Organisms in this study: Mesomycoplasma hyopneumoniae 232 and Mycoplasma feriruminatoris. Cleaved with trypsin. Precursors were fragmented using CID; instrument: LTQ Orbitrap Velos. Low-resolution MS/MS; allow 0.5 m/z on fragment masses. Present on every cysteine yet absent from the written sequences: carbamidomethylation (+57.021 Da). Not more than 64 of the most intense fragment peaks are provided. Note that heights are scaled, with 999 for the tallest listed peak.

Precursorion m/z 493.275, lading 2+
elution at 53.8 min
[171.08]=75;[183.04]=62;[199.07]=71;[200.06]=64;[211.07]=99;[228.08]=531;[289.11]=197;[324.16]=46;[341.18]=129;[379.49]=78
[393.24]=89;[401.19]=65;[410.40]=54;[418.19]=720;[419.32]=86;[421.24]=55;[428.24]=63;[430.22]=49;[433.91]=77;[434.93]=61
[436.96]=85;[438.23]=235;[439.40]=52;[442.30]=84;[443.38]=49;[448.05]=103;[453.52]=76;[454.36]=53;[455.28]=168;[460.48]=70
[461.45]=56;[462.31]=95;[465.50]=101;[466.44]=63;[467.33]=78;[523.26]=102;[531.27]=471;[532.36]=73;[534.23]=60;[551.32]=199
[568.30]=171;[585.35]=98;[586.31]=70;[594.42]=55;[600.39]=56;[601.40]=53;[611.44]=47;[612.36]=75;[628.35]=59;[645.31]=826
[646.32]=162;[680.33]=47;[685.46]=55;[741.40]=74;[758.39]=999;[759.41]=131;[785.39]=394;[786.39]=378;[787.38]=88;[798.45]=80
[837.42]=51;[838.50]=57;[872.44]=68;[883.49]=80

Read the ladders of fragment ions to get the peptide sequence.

For precursor m/z 493.275 and charge 2+: neutral mass 984.535 Da.

From a start of water plus a proton (19.018), the y ions read from the C-terminal end:
y2 289.11: +270.09 = a gap that fits N + R (order open)
y3 418.19: +129.08 = E
y4 531.27: +113.08 = L/I
y5 645.31: +114.04 = N
y6 758.39: +113.08 = L/I
y7 872.44: +114.05 = N
Last y ion to MH+: 113.10 = L/I

b ladder (N-terminus first), start = proton (1.007):
b2 228.08: +227.07 = a gap that fits A + R, or K/Q + V, or L/I + N (order open)
b3 341.18: +113.10 = L/I
b4 455.28: +114.10 = N
b5 568.30: +113.02 = L/I
Taking water and the last b ion from MH+ leaves 399.23 = an unresolved gap

Sequence with mass gaps: LNLNLE<270.09>. Each L may be isoleucine.

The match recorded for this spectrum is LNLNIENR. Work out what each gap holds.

The gap of 270.09 is NR, calculated 270.144.
Its calculated mass is 984.535 Da, and the precursor gives 984.535.

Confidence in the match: almost certain
Explained peaks:
758.39	y6
645.31	y5
418.19	y3
228.08	b2
531.27	y4
438.23	b4-NH3
551.32	b5-NH3
289.11	y2
568.30	b5
455.28	b4
646.32	y5 M+1
759.41	y6 M+1
341.18	b3
211.07	b2-NH3
419.32	y3 M+1
436.96	y7²⁺
741.40	y6-NH3
532.36	y4 M+1
872.44	y7
401.19	y3-NH3
628.35	y5-NH3
439.40	b4-NH3 M+1
680.33	b6-NH3
324.16	b3-NH3